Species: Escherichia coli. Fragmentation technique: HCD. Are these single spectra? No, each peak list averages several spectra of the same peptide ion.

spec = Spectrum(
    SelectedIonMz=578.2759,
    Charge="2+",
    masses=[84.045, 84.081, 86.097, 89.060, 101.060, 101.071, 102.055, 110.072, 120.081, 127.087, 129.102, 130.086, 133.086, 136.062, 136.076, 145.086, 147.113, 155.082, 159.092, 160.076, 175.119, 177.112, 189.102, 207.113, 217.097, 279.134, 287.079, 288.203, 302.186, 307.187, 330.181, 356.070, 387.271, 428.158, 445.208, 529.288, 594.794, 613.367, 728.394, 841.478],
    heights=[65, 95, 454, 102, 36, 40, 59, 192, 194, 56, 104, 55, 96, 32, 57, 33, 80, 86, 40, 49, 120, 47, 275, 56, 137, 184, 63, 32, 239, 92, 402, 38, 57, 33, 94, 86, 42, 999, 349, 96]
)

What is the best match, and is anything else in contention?
#1 S[Phospho]FIDPEVLR, 99%

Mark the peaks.
84.045 is imm E-H2O | 86.097 is imm L/I | 102.055 is imm E | 120.081 is imm F | 175.119 is y1 | 217.097 is b2-H3PO4 | 287.079 is a2 | 288.203 is y2 | 307.187 is y5 2+ | 330.181 is b3-H3PO4 | 387.271 is y3 | 428.158 is b3 | 445.208 is b4-H3PO4 | 529.288 is p-H3PO4 2+ | 613.367 is y5 | 728.394 is y6 | 841.478 is y7

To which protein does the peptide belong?
Uncharacterized tRNA/rRNA methyltransferase YfiF (yfiF, P0AGJ5), residues 93 to 101.

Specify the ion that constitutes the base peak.
That's y5 at m/z 613.367, in other words the last 5 residues (PEVLR), charge 1+.

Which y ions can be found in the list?
y1, y2, y3, y5, y6 and y7.